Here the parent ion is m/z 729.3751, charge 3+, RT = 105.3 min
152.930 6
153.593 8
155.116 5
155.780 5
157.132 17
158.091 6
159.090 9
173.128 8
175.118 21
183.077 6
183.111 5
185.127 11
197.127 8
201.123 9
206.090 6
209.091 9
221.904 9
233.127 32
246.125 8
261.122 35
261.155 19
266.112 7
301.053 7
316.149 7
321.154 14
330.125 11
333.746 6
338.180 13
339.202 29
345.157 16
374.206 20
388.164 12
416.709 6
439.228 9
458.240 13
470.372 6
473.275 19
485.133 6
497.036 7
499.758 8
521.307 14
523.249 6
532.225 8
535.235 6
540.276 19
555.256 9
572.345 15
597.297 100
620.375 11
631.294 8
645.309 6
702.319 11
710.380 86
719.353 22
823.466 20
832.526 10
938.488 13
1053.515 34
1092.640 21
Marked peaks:
  175.118 y1
  338.180 y2
  439.228 y3
  540.276 y4
  597.297 y5
  710.380 y6
  823.466 y7
  938.488 y8
  1053.515 y9
  185.127 b2
  345.157 b3
  458.240 b4
  719.353 b6
  158.091 y1-17
  321.154 y2-17
  523.249 y4-17
  555.256 b5-17
  702.319 b6-17
  157.132 a2
  173.128 int TV-28
  183.111 int TV-18
  201.123 int TV
  316.149 int TVD
  330.125 int VDD
  388.164 int C(+57.02)LN
Possible peptides:
* ALC(+57.02)LNFITTVDDILGTTYR (near certain)
Mods: carbamidomethylation on C3
Theoretical neutral mass: 2185.1089 Da
Precursor mass error: -2.5 ppm
Bond coverage: 13 of 18
From protein: Putative Tn7-like transposition protein C (NITMOv2_0118, A0A0K2G6J0)
Precursor neutral mass: 2185.103 Da

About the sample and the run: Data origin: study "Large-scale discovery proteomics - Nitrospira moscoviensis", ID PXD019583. This one is from Nitrospira moscoviensis. Sample conditions: run type: fraction series; strain: M-1; genome: NZ_CP011801.1; material: cells; medium: NOB mineral salts medium with nitrite; setting: membrane bioreactor, steady state; extract: soluble protein fraction, high pH reversed-phase fractionated; fraction: high pH fraction 7. Digested with trypsin. Tandem mass spectra were obtained on Q Exactive.